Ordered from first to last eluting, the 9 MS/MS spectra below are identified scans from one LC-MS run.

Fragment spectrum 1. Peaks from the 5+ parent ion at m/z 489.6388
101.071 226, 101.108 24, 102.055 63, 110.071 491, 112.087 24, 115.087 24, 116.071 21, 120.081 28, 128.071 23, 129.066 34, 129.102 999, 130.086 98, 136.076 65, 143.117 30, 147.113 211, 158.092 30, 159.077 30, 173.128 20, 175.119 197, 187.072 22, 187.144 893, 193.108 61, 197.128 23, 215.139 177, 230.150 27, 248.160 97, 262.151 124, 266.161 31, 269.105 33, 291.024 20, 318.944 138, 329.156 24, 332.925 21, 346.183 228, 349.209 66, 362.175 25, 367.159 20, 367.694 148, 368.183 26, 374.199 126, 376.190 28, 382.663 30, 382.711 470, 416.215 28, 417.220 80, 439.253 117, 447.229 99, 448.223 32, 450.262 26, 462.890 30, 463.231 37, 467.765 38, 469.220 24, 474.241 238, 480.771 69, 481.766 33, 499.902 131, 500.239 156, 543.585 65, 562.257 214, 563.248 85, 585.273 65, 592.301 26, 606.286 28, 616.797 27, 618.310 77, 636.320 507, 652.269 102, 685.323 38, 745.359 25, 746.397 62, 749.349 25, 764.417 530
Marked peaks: 101.07 imm. Q, 101.11 imm. K, 110.07 imm. H, 112.09 imm. R-NH3, 158.09 y1-NH3, 175.12 y1, 269.11 b2, 329.16 y3-NH3, 346.18 y3, 367.69 b6²⁺, 416.22 b7²⁺, 417.22 y4, 469.22 b4, 474.24 y5, 499.90 b13³⁺, 500.24 b13³⁺ 13C, 543.59 b14³⁺, 585.27 y6-NH3, 606.29 b5, 616.80 b11²⁺, 685.32 b12²⁺, 749.35 b13²⁺
Matches:
1. HMVTHKPGTDQHQMLTQGAGNR - 0.99
Monoisotopic mass: 2443.1597 Da; Cleavages seen: 13 of 21; Measured neutral mass: 2443.158 Da; Residues whose order the peaks leave open: H1-M2, V3-T4, G8-Q11, L15-Q17, G20-N21

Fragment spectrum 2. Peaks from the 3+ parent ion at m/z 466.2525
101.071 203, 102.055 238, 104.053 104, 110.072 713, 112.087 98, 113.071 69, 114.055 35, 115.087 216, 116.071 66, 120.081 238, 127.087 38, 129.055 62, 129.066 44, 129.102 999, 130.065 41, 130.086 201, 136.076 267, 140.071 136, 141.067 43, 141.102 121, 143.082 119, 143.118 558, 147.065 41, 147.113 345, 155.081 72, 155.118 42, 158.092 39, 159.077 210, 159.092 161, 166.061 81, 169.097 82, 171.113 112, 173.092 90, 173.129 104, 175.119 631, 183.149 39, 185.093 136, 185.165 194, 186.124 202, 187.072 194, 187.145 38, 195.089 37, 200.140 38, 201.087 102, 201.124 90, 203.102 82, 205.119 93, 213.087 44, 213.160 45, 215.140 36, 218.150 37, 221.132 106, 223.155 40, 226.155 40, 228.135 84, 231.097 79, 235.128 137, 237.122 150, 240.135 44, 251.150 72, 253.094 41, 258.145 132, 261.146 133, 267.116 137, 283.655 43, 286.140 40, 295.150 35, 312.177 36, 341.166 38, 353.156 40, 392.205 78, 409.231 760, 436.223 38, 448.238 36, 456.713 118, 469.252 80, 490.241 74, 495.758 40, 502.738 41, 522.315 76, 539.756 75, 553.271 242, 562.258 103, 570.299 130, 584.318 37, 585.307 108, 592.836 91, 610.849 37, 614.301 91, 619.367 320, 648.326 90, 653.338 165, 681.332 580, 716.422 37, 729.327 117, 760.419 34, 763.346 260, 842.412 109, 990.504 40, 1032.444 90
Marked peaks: 101.07 imm. Q, 110.07 imm. H, 112.09 imm. R-NH3, 158.09 y1-NH3, 175.12 y1, 185.09 a2, 205.12 y3²⁺, 213.09 b2, 286.14 internal TPS, 295.15 y2-NH3, 312.18 y2, 341.17 b6²⁺, 392.21 y3-NH3, 409.23 y3, 469.25 internal PSRQ, 522.32 y4, 553.27 b5, 584.32 y10-NH3²⁺, 592.84 y10²⁺, 619.37 y5, 653.34 a6, 681.33 b6, 716.42 y6
Matches:
1. (pyro)-QTPSRQPPLPHR - 0.99
Monoisotopic mass: 1395.7371 Da; Cleavages seen: 8 of 11; Measured neutral mass: 1395.736 Da; Residues whose order the peaks leave open: Q1-T2, P3-R5

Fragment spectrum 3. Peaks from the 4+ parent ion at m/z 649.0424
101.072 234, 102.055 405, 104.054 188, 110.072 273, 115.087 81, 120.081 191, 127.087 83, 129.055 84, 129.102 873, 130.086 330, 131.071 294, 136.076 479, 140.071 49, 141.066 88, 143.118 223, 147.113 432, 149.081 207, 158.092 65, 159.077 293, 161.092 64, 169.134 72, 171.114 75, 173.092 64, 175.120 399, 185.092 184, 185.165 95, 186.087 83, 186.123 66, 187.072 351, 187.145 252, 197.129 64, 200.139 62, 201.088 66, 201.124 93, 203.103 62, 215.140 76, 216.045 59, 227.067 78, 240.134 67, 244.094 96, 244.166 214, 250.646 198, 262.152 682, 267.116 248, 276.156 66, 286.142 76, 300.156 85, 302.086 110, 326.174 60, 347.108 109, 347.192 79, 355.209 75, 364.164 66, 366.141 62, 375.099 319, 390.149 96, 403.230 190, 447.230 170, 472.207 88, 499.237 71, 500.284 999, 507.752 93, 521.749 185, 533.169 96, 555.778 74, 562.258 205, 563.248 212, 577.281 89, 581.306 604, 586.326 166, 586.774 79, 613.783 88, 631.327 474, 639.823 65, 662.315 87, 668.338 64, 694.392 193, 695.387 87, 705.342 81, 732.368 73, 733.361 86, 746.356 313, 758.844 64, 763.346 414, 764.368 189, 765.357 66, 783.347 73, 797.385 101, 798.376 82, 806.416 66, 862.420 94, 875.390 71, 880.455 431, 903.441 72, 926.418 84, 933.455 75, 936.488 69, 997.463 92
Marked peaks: 102.06 imm. E, 104.05 imm. M, 158.09 y1-NH3, 175.12 y1, 186.12 b2, 250.65 y4²⁺, 403.23 y3, 472.21 b8²⁺, 500.28 y4, 521.75 b9²⁺, 631.33 y5, 746.36 y6, 758.84 b14-NH3²⁺, 875.39 y7
Matches:
1. GKDRNENEVESTSSANEDMPVER - 0.90
Monoisotopic mass: 2592.1358 Da; Cleavages seen: 9 of 22; Measured neutral mass: 2592.140 Da; Residues whose order the peaks leave open: G1-K2, D3-E8, E10-N16, V21-E22

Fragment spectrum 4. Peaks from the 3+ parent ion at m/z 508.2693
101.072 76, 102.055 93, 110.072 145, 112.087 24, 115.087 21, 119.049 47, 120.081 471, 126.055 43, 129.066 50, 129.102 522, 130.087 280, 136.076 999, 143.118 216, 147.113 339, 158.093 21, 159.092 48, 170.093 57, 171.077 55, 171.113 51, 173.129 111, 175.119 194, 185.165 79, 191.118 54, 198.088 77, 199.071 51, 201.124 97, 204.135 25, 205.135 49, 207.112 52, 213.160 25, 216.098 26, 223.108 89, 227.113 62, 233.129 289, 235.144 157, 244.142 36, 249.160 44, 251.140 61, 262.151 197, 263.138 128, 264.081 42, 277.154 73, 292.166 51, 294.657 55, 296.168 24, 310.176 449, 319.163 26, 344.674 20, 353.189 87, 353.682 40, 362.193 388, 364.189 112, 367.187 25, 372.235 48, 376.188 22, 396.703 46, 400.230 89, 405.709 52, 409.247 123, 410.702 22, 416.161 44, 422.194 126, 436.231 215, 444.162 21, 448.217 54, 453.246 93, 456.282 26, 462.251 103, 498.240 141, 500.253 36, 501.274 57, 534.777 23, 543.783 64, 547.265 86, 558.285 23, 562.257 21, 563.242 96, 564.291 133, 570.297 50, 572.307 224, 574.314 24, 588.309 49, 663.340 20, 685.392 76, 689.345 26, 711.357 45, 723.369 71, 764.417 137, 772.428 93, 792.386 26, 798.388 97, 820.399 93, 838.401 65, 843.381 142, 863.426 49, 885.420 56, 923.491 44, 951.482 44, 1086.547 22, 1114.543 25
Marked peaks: 102.06 imm. E, 112.09 imm. R-NH3, 129.10 y1-H2O, 130.09 y1-NH3, 136.08 imm. Y, 147.11 y1, 227.11 b2-NH3, 244.14 b2, 251.14 b4²⁺, 292.17 y2-H2O, 294.66 b5²⁺, 310.18 y2, 364.19 internal YSI, 367.19 b6-H2O²⁺, 372.24 b3, 376.19 b6²⁺, 409.25 y3, 410.70 b7-H2O²⁺, 501.27 b4, 570.30 b5-H2O, 572.31 y4, 588.31 b5, 685.39 y5, 772.43 y6, 820.40 b7-H2O, 838.40 b7, 923.49 a8, 951.48 b8, 1114.54 b9
Matches:
1. SRKESYSIYVYK - 0.99
Monoisotopic mass: 1521.7827 Da; Cleavages seen: 10 of 11; Measured neutral mass: 1521.786 Da; Residues whose order the peaks leave open: S1-R2

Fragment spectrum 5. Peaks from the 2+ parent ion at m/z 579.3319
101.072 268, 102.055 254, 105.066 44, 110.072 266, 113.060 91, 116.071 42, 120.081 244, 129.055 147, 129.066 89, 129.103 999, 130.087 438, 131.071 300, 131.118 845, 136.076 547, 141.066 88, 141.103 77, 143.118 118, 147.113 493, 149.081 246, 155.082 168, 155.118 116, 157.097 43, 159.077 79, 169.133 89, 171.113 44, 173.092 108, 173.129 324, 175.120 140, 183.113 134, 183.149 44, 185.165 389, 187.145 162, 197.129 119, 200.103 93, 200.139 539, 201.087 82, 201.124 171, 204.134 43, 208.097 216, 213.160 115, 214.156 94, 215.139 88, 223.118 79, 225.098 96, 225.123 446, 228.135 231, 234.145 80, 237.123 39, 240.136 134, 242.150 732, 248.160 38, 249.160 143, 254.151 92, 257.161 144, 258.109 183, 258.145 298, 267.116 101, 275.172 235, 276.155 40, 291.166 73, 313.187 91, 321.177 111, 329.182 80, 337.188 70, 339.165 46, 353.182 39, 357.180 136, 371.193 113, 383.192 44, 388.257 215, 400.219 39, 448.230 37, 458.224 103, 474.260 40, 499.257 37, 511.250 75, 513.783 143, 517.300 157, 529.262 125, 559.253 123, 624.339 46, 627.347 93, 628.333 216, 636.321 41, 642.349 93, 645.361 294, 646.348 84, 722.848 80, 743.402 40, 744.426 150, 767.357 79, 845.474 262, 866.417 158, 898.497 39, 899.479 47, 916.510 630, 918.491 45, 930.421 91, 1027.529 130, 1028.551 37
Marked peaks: 101.07 imm. Q, 102.06 imm. E, 129.10 y1-H2O, 130.09 y1-NH3, 147.11 y1, 214.16 a2, 225.12 b2-NH3, 242.15 b2, 257.16 y2-H2O, 258.15 y2-NH3, 275.17 y2, 313.19 b3, 329.18 internal TVQ, 339.17 internal VQE-H2O, 353.18 internal QEL-H2O, 357.18 internal VQE, 371.19 internal QEL, 388.26 y3, 400.22 internal QATV, 458.22 internal TVQE, 513.78 y9-H2O²⁺, 517.30 y4, 624.34 b6-NH3, 627.35 y5-H2O, 628.33 y5-NH3, 645.36 y5, 744.43 y6, 845.47 y7, 898.50 y8-H2O, 899.48 y8-NH3, 916.51 y8
Matches:
1. LQATVQELQK - 0.99
Monoisotopic mass: 1156.6452 Da; Cleavages seen: 8 of 9; Measured neutral mass: 1156.649 Da; Residues whose order the peaks leave open: L1-Q2

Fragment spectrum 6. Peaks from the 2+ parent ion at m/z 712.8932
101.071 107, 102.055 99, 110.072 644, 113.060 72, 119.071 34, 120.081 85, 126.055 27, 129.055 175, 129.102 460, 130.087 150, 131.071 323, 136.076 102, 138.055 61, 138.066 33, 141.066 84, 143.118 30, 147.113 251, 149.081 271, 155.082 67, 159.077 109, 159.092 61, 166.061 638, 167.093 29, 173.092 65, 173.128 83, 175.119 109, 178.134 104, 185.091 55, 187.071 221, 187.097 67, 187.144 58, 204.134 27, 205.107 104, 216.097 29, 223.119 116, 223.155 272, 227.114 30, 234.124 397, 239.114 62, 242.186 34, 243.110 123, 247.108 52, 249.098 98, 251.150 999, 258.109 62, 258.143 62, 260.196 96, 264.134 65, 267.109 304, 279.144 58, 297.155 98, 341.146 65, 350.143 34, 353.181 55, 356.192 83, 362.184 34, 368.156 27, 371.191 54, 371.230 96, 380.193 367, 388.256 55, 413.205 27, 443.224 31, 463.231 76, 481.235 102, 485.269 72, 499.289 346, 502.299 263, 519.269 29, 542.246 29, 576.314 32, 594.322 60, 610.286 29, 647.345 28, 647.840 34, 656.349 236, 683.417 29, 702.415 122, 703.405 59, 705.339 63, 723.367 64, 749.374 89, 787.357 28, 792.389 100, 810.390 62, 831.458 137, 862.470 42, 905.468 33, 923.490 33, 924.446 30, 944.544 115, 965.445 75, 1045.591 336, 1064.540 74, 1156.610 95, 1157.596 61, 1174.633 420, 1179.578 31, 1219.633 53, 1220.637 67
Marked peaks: 101.07 imm. Q, 102.06 imm. E, 110.07 imm. H, 129.10 y1-H2O, 130.09 y1-NH3, 147.11 y1, 223.16 a2, 239.11 internal HE-CO, 242.19 y2-H2O, 243.11 internal NQ, 249.10 internal HE-H2O, 251.15 b2, 260.20 y2, 267.11 internal HE, 353.18 b6-H2O²⁺, 356.19 internal INQ, 362.18 b6²⁺, 368.16 internal HET, 371.23 y3-NH3, 380.19 b3, 388.26 y3, 443.22 internal SINQ, 463.23 b4-H2O, 485.27 y4-NH3, 502.30 y4, 519.27 b9²⁺, 576.31 b5-H2O, 594.32 b5, 647.35 y11-H2O²⁺, 647.84 y11-NH3²⁺, 656.35 y11²⁺, 702.42 y6, 723.37 b6, 792.39 b7-H2O, 831.46 y7, 905.47 b8-H2O, 923.49 b8, 944.54 y8, 1045.59 y9, 1156.61 y10-H2O, 1157.60 y10-NH3, 1174.63 y10
Matches:
1. IHETIESINQLK - 0.99
Monoisotopic mass: 1423.7671 Da; Cleavages seen: 10 of 11; Measured neutral mass: 1423.772 Da; Residues whose order the peaks leave open: S7-I8

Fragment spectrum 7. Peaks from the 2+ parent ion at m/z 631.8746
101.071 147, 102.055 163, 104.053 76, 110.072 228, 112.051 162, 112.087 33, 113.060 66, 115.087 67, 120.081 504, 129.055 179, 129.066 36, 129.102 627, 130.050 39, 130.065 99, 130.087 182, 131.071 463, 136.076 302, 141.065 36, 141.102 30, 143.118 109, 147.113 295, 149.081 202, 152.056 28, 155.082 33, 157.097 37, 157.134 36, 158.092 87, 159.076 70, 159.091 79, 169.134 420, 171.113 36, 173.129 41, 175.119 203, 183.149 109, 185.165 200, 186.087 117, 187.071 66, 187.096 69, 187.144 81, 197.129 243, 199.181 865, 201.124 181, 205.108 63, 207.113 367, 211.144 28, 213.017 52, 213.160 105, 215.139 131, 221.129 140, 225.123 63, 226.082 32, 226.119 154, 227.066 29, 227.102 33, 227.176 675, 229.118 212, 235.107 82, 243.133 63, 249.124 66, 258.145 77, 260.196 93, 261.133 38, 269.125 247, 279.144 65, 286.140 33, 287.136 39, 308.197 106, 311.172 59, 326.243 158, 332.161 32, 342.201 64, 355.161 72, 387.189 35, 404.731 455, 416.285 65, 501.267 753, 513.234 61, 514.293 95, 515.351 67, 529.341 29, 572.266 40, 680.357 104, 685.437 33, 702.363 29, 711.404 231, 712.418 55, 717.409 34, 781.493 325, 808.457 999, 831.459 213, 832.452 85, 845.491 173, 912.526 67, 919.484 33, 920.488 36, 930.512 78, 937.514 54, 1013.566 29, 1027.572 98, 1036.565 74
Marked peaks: 101.07 imm. Q, 102.06 imm. E, 129.10 y1-H2O, 130.09 y1-NH3, 147.11 y1, 199.18 a2, 227.18 b2, 258.15 y2-H2O, 308.20 internal PPL, 326.24 b3, 342.20 internal IVE, 355.16 internal PQE, 387.19 y3-NH3, 404.73 y7²⁺, 501.27 y4, 711.40 y6, 808.46 y7, 919.48 y8-H2O, 920.49 y8-H2O 13C, 1036.57 y9
Matches:
1. LIVEPPLPQEK - 0.99
Monoisotopic mass: 1261.7282 Da; Cleavages seen: 6 of 10; Measured neutral mass: 1261.735 Da; Residues whose order the peaks leave open: P6-L7, P8-E10

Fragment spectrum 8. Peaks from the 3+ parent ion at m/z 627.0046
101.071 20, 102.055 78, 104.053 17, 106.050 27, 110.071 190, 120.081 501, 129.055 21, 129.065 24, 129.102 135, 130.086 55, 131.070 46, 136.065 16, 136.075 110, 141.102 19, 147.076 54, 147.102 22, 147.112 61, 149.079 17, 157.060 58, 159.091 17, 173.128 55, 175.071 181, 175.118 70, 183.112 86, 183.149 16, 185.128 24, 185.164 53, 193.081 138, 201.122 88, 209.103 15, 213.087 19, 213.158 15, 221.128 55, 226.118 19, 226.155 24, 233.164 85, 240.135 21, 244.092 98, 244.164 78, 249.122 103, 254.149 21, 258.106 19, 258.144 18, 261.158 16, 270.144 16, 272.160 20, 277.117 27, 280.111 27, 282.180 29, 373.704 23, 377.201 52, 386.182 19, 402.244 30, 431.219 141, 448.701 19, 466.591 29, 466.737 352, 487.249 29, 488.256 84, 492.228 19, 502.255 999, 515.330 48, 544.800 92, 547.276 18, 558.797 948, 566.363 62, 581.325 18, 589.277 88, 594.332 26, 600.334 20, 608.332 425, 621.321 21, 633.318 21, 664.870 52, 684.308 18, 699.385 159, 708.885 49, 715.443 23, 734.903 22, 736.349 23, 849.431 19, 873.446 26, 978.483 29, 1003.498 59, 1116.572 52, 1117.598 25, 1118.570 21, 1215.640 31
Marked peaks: 101.07 imm. Q, 106.05 y1, 110.07 imm. H, 173.13 internal LS-CO, 175.07 y2-H2O, 183.11 internal LS-H2O, 185.13 internal AL, 185.16 internal LV-CO, 193.08 y2, 201.12 internal LS, 213.16 internal LV, 226.12 internal PQ, 254.15 internal LSA-H2O, 258.11 internal DAA, 272.16 internal LSA, 280.11 y3, 373.70 b6²⁺, 431.22 b7²⁺, 466.74 b8²⁺, 502.26 b9²⁺, 558.80 b10²⁺, 608.33 b11²⁺, 621.32 precursor-NH3³⁺, 633.32 b5, 664.87 b12²⁺, 699.39 b13-H2O²⁺, 734.90 b14-H2O²⁺, 1003.50 b9, 1116.57 b10, 1215.64 b11
Matches:
1. RPQNHLDAALVLSALSSS - 0.99
Monoisotopic mass: 1877.9959 Da; Cleavages seen: 11 of 17; Measured neutral mass: 1877.992 Da; Residues whose order the peaks leave open: R1-H5, S13-L15

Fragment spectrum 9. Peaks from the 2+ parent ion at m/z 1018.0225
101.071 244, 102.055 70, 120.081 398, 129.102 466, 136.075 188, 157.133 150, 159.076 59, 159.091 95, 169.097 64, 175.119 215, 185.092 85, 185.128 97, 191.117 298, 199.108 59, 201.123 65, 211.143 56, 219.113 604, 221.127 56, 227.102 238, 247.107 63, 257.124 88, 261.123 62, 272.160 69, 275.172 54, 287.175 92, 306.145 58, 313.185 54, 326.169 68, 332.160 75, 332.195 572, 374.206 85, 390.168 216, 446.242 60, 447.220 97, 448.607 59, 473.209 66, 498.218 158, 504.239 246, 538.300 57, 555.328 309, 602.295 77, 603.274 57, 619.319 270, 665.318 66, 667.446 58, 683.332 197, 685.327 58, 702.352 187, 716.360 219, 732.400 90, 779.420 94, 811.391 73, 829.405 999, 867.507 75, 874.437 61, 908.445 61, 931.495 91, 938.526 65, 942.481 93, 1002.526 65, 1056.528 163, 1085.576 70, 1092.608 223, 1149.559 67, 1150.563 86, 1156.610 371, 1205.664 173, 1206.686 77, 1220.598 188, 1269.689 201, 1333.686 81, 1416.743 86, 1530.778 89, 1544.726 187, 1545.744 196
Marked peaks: 101.07 imm. Q, 120.08 imm. F, 157.13 a2, 175.12 y1, 185.13 b2, 313.19 b3, 602.30 y5-NH3, 619.32 y5, 685.33 b6-NH3, 702.35 b6, 732.40 y6, 931.50 y8, 1002.53 y9, 1085.58 y10-CH4SO, 1149.56 y10, 1150.56 y10 13C, 1156.61 y11-CH4SO, 1220.60 y11, 1269.69 y12-CH4SO, 1333.69 y12
Matches:
1. ALQQNFLAM(ox)AAQLPM(ox)SIR - 0.90
Monoisotopic mass: 2034.0391 Da; Cleavages seen: 10 of 17; Measured neutral mass: 2034.030 Da; Residues whose order the peaks leave open: A1-L2, Q4-F6, A11-Q12, P14-I17

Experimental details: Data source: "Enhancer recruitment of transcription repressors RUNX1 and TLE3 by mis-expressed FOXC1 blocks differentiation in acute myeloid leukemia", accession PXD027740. In terms of species, the sample is from Homo sapiens. Cells double crosslinked (DSG, formaldehyde), nuclear lysate sonicated, immunoprecipitated with FOXC1 or IgG on Protein G Dynabeads, on-bead trypsin digestion, C18 cleanup; Dionex UltiMate 3000 nanoLC with Q Exactive, full MS 70K, HCD MS2 35K; SequestHT search. Sample details: strain: Fujioka; material: cultured cells, crosslinked nuclear lysate; clinical group: acute myeloid leukemia; treatment: FOXC1 antibody pull-down; extract: RIME immunoprecipitate. Proteins were digested with trypsin. Measured on Q Exactive (HCD).